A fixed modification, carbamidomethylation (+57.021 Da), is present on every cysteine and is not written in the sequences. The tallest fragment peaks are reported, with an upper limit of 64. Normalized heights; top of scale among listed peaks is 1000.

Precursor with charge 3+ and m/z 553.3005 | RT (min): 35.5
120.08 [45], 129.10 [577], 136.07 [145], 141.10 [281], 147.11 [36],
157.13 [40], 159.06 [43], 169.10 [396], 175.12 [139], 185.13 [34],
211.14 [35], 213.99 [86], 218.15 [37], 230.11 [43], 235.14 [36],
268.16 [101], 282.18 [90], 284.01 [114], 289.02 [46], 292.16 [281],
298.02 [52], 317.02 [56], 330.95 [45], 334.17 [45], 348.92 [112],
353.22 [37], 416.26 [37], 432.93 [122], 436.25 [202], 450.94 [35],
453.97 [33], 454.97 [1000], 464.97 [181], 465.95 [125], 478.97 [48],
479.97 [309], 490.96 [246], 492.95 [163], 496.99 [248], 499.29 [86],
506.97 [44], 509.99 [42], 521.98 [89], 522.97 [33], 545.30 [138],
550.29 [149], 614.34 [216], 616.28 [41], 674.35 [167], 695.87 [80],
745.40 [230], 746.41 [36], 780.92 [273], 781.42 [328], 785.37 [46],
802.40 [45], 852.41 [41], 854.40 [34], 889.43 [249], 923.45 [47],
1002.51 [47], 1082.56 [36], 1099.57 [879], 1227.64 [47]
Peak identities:
- y1, 175.12
- y3, 416.26
- y4, 545.30
- y5, 674.35
- y6, 802.40
- y7, 889.43
- y8, 1002.51
- y9, 1099.57
- y9++, 550.29
- y10++, 614.34
- y11++, 695.87
- y12++, 745.40
- y13++, 780.92
- b2, 169.10
- b3, 268.16
- y6-NH3, 785.37
- y9-NH3, 1082.56
- a2, 141.10
- internal PL, 211.14
- internal YK, 292.16
- internal AVY, 334.17
- Imm-Y, 136.07
- y13++ 13C, 781.42
Likeliest peptide: PAVYKPLSQEELQR, 0.99
Molecular formula: C74H120N20O23
Explained intensity: 48%
Backbone bonds with an ion: 12 of 13
Order not shown by the fragments: L12-Q13

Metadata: The sample was prepared from Homo sapiens. Fragmentation was carried out by HCD.